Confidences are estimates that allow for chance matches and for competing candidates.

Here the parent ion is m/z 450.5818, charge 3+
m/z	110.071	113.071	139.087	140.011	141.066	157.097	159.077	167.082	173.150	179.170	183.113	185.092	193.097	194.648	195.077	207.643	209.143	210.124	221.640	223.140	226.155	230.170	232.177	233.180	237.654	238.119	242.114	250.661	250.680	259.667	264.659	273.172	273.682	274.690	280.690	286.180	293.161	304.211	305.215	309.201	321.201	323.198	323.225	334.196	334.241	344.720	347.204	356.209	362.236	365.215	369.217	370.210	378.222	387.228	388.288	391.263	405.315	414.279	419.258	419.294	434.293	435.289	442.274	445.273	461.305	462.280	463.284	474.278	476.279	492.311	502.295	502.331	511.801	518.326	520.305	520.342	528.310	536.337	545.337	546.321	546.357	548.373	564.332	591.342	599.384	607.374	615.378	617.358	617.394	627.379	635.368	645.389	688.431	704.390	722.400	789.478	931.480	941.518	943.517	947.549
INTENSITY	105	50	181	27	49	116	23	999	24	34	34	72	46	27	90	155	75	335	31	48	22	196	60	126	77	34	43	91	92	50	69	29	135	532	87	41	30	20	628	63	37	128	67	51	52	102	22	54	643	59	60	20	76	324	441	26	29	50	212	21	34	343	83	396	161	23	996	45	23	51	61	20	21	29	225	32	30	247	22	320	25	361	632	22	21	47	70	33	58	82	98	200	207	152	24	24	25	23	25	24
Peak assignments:
- 548.373: y2
- 274.690: y2(2+)
- 362.236: b1
- 463.284: b2
- 564.332: b3
- 635.368: b4
- 434.293: y1-NH3
- 617.394: y3-H3PO4
- 309.201: y3-H3PO4(2+)
- 688.431: y4-H3PO4
- 344.720: y4-H3PO4(2+)
- 789.478: y5-H3PO4
- 445.273: b2-H2O
- 546.321: b3-H2O
- 617.358: b4-H2O
- 704.390: b5-H3PO4
- 334.241: a1
- 435.289: a2
- 536.337: a3
- 607.374: a4
- 305.215: intact tag
ID: (tmtpro)-GTTAS(ph)PK(tmtpro) [near certain, 99%]
Mods: a TMTpro tag on the N-terminus, phosphorylation on S5 and a TMTpro tag on K7; Chemical formula: C43[13C]14H99N10[15N]4O20P; Calculated monoisotopic mass: 1348.7249 Da; Mass error: -1.0 ppm; Matched intensity: 47%; Bond coverage: 5 of 6; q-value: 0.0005; Species: Homo sapiens; Measured neutral mass: 1348.724 Da

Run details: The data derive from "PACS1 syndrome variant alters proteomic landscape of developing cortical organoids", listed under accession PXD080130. The sample was taken from Homo sapiens. The sample: material: cortical organoids. The protease used was trypsin. Fragmentation: HCD; instrument: Orbitrap Fusion Lumos.